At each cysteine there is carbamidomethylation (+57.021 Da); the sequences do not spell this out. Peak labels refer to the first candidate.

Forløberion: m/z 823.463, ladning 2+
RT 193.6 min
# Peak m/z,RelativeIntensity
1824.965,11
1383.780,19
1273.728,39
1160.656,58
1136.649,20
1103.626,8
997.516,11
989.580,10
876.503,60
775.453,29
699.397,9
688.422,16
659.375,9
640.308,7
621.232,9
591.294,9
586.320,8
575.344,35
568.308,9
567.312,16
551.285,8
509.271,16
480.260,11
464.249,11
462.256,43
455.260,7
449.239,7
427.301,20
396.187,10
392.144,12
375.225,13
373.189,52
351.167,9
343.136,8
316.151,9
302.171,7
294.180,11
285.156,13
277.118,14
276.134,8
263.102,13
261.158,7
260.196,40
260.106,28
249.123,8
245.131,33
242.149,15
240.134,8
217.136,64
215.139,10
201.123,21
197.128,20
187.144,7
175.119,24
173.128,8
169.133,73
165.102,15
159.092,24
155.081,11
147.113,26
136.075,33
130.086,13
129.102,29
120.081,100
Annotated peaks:
147.113  y1
260.196  y2
375.225  y3
462.256  y4
575.344  y5
688.422  y6
775.453  y7
876.503  y8
989.580  y9
1103.626  y10
1160.656  y11
1273.728  y12
245.131  b2
373.189  b3
129.102  y1-H2O
130.086  y1-NH3
1383.780  y13-H2O
640.308  b6-NH3
217.136  a2
173.128  SL-CO internal
187.144  IT-CO internal
197.128  IT-H2O internal
201.123  SL internal
215.139  IT internal
242.149  QL internal
260.106  MQ internal
285.156  LGN internal
302.171  ITS internal
316.151  LSD internal
Candidates, best first:
1. LMQLGNITSLLSDLK [0.99]
Chemical formula: C72H128N18O23S | Calculated mass: 1644.9120 Da | Matched intensity: 56% | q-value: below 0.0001 | Observed mass: 1644.911 Da | Order taken from the database: L1-M2

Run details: Species of origin: Schistosoma mansoni. Sample conditions: material: male head; time: adult, 45 days after mouse infection; sex: male. The digest was prepared with trypsin.